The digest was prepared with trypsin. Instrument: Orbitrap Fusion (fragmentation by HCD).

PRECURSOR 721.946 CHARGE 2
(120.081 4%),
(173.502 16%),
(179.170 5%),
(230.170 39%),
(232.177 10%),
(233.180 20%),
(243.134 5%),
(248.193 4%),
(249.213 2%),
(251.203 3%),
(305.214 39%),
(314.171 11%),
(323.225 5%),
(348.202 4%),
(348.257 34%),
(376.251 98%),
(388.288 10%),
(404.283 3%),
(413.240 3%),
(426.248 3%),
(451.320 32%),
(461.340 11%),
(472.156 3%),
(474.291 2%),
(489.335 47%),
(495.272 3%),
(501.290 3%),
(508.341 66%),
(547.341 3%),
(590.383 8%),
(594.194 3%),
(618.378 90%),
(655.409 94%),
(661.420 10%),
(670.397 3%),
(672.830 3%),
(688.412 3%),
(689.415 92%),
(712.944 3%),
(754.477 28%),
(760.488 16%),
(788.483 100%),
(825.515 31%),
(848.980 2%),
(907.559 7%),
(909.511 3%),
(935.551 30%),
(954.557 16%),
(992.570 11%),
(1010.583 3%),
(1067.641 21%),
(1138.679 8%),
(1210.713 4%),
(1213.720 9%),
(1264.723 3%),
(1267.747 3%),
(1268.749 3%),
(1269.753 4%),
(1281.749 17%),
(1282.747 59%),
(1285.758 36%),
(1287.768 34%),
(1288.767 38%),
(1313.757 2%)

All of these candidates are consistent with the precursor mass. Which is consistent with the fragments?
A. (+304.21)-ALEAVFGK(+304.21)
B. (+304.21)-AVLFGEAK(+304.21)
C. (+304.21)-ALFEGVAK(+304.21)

A fits best.

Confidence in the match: high
Peaks accounted for: 120.081 (immonium F), 243.134 (int LE), 305.214 (whole tag), 314.171 (int LEA), 348.257 (a1), 376.251 (b1), 413.240 (int LEAV), 451.320 (y1), 461.340 (a2), 489.335 (b2), 508.341 (y2), 590.383 (a3), 618.378 (b3), 655.409 (y3), 661.420 (a4), 689.415 (b4), 712.944 (p-H2O 2+), 754.477 (y4), 760.488 (a5), 788.483 (b5), 825.515 (y5), 907.559 (a6), 935.551 (b6), 954.557 (y6), 992.570 (b7), 1067.641 (y7)